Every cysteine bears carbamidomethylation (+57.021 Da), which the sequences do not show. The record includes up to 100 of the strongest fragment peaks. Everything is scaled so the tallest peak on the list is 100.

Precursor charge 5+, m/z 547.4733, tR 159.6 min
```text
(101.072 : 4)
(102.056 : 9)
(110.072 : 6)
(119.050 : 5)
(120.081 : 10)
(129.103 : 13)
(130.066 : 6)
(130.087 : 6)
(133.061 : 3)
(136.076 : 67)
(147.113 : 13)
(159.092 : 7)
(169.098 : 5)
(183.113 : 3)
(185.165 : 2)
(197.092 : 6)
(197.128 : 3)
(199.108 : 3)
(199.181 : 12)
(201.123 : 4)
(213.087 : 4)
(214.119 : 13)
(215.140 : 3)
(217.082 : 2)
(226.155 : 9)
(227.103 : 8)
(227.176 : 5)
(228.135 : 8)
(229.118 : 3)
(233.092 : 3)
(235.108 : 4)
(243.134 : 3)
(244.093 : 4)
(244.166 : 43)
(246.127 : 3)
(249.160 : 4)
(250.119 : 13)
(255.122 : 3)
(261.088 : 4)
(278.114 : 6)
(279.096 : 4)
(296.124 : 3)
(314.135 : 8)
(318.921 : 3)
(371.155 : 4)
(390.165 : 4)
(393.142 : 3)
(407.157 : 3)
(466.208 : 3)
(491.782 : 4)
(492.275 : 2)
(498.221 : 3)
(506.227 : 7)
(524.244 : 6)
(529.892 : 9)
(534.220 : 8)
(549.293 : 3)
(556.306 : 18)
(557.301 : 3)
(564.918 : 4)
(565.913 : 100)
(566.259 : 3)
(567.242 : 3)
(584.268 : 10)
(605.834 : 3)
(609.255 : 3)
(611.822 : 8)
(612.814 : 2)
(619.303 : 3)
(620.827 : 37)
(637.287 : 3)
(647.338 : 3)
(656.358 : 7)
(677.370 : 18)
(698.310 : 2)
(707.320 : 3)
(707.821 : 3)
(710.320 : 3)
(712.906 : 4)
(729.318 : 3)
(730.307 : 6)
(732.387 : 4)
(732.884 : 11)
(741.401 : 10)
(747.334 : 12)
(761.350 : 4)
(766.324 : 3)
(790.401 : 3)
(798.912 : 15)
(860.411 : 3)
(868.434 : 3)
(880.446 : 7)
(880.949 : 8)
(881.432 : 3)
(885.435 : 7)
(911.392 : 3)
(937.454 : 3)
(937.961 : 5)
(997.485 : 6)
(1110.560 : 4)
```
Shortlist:
* VNPDTGYINYDQLEENARLFHPK (0.99)
PTMs: none
Error: +3.9 ppm
Share of listed intensity explained: 60%
Species: Homo sapiens
Observed mass: 2732.330 Da
Ions assigned: 101.07 Q immonium, 102.06 E immonium, 110.07 H immonium, 120.08 F immonium, 129.10 y1-H2O, 130.09 y1-NH3, 136.08 Y immonium, 147.11 y1, 197.09 b2-NH3, 213.09 internal PD, 214.12 b2, 215.14 internal LE-CO, 217.08 internal DT, 226.16 y2-H2O, 228.14 internal IN, 243.13 internal LE, 244.09 internal DQ, 244.17 y2, 250.12 internal NY-CO, 278.11 internal NY, 279.10 internal YD, 296.12 internal PDT-H2O, 314.14 internal PDT, 371.16 internal PDTG, 393.14 internal NYD, 407.16 internal YDQ, 491.78 y8 2+, 506.23 internal INYD, 534.22 internal PDTGY, 556.31 y9 2+, 566.26 b6-H2O, 567.24 b6-NH3, 584.27 b6, 611.82 y10-H2O 2+, 620.83 y10 2+, 677.37 y11 2+, 729.32 b7-H2O, 730.31 b7-NH3, 732.39 y12-H2O 2+, 732.88 y12-NH3 2+, 741.40 y12 2+, 747.33 b7, 790.40 y13-NH3 2+, 798.91 y13 2+, 860.41 b8, 880.45 y14 2+, 880.95 y14 2+ isotope

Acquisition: Organism(s): Homo sapiens. Sample conditions: material: colorectal tissue, microdissected cells (FFPE); clinical group: adenoma. Protease: trypsin. The peptide ions were fragmented by HCD.